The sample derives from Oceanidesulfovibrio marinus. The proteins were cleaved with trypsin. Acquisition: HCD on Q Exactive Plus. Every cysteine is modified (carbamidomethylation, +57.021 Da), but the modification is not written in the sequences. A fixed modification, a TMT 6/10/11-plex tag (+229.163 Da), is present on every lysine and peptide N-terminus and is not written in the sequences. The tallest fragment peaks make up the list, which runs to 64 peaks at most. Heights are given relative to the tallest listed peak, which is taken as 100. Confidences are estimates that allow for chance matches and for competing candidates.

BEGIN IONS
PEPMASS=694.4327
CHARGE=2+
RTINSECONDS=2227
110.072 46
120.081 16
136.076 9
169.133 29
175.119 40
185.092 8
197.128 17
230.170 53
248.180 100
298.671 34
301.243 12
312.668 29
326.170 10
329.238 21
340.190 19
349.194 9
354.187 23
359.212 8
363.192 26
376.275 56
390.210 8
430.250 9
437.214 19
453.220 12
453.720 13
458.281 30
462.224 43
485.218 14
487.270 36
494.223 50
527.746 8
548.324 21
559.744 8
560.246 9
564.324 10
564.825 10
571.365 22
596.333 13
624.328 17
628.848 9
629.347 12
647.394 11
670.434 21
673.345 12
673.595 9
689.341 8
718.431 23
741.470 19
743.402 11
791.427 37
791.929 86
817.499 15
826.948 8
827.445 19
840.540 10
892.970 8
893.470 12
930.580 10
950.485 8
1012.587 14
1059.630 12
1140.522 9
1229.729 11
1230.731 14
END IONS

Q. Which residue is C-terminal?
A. Lysine, symbol K.

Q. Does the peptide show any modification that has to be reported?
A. Negative.

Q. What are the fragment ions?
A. y1 +K at 376.28, y3 +GD at 548.32, y4 +V at 647.39, y5 +A at 718.43, y6 +V at 817.50, y7 +I at 930.58, y8 +E at 1059.63, b1 +V at 329.24, b2 +E at 458.28, b3 +I at 571.37, b4 +V at 670.43, b5 +A at 741.47, b6 +V at 840.54, b8 +GD at 1012.59, a1 at 301.24, cleaved tag at 230.17

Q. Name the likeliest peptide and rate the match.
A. VEIVAVGDK
Assignment confidence: almost certain, 99%

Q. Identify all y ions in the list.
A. y1, y3, y4, y5, y6, y7 and y8.

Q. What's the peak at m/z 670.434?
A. The ion at m/z 670.434 is b4, corresponding to the first 4 residues (VEIV), charge 1+.

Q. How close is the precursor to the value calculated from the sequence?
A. The computed m/z is 694.4317; the error is therefore +1.5 ppm.

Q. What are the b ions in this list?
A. b1, b2, b3, b4, b5, b6 and b8.